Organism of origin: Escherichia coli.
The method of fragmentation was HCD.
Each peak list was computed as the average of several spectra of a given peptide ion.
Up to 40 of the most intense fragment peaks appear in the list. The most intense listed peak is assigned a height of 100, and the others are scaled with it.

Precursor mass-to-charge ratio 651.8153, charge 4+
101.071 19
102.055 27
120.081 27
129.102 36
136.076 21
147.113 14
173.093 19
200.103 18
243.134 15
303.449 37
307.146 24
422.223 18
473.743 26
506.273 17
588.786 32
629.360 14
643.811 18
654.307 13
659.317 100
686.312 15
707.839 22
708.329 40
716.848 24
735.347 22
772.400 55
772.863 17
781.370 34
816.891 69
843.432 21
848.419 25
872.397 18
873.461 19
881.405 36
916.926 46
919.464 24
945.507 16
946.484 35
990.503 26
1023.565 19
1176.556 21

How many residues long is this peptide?
Residue count: 24.

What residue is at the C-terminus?
K (lysine).

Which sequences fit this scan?
C(+57.02)KLEGAIAEAEQQGEAALNDAKC(+57.02)K
Confidence: near certain

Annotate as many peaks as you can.
- b6, 659.317
- y15 2+, 816.891
- b7, 772.400
- y17 2+, 916.926
- y13-NH3 2+, 708.329
- y1-H2O, 129.102
- y16 2+, 881.405
- y14 2+, 781.370
- y11 2+, 588.786
- Imm-E, 102.055
- y9, 990.503
- y7, 848.419
- y8, 919.464
- y13 2+, 716.848
- y2, 307.146
- y13-H2O 2+, 707.839
- y6, 735.347
- b8, 843.432
- y11, 1176.556
- Imm-Q, 101.071
- b8 2+, 422.223
- y12-H2O 2+, 643.811
- y16-H2O 2+, 872.397
- y4, 506.273
- y14-NH3 2+, 772.863
- internal LE, 243.134
- y1, 147.113

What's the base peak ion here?
The peak at m/z 659.317 is the ion b6, which here means the first 6 residues (CKLEGA), charge 1+.

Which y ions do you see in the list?
y1, y2, y4, y6, y7, y8, y9, y11, y13, y14, y15, y16 and y17.

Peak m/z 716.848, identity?
Ion: y13 2+. m/z: 716.848. Corresponds to the last 13 residues (QQGEAALNDAKCK), charge 2+.